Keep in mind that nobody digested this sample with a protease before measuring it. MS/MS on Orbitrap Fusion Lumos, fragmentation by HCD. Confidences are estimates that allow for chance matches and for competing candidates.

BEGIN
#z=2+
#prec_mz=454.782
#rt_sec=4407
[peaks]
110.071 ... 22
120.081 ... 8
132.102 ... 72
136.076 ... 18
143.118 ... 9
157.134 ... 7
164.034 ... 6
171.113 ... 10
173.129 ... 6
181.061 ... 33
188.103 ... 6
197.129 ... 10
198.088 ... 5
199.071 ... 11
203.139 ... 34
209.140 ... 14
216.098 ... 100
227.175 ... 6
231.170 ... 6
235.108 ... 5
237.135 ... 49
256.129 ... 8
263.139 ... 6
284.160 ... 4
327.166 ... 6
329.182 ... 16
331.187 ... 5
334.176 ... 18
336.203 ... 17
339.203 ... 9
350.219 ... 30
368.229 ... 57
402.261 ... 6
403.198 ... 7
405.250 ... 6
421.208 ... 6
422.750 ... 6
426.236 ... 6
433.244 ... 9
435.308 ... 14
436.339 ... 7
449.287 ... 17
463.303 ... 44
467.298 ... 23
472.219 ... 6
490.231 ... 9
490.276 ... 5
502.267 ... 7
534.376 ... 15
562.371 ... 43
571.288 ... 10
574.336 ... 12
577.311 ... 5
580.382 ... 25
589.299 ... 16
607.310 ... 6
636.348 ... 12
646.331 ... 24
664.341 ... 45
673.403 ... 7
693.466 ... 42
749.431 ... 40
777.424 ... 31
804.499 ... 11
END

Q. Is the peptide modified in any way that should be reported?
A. Negative.

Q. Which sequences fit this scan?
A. SQLLVHVL, 0.99

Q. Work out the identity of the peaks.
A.
216.098: b2+
132.102: y1+
368.229: y3+
463.303: int. LLVH
693.466: y6+
350.219: y3-H2O+
580.382: y5+
467.298: y4+
110.071: imm(H)
449.287: y4-H2O+
336.203: int. VHV
329.182: b3+
804.499: y7-NH3+
199.071: b2-NH3+
231.170: y2+
188.103: a2+
331.187: b6-NH3++
198.088: b2-H2O+